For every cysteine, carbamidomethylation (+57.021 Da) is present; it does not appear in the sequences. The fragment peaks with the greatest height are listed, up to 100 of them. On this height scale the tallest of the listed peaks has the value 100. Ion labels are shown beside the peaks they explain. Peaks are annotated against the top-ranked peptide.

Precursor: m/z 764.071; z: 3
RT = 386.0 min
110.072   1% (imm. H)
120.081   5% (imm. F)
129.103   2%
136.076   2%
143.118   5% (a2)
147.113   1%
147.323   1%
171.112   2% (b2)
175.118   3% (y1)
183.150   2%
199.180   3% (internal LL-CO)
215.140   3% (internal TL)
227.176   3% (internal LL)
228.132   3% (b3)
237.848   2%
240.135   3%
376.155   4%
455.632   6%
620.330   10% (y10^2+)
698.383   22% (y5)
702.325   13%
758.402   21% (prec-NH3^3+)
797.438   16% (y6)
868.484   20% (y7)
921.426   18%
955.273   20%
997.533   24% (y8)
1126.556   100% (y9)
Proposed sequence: AVGSLLFFDTLEEAVLHCIR - fairly high, 90%
Modified residues: only the fixed ones; Molecular formula: C104H164N26O30S; Theoretical neutral mass: 2289.1827 Da; Matched intensity: 77%; Bond coverage: 9 of 19; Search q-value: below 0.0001; Protein: Phosphoglucan, water dikinase protein, putative (BN1205_084370, V4ZNZ3); Residues: 656-675; Measured neutral mass: 2289.191 Da

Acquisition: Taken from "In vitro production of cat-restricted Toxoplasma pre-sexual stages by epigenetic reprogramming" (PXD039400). Organisms in this study: Homo sapiens and Toxoplasma gondii RH. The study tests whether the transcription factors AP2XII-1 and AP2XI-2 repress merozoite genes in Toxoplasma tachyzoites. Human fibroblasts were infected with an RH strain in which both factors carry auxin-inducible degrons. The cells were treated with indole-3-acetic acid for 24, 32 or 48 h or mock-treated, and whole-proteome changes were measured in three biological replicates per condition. Sample details: strain: RH AP2XII-1 mAID / AP2XI-2 mAID; material: infected human foreskin fibroblast cells; genotype: AP2XII-1 and AP2XI-2 conditional double knockdown (auxin-inducible degron); treatment: indole-3-acetic acid (AP2 depletion); time: 48 h; medium: DMEM with 10% fetal bovine serum. The proteins were cleaved with trypsin. The instrument in this experiment was Q Exactive HF.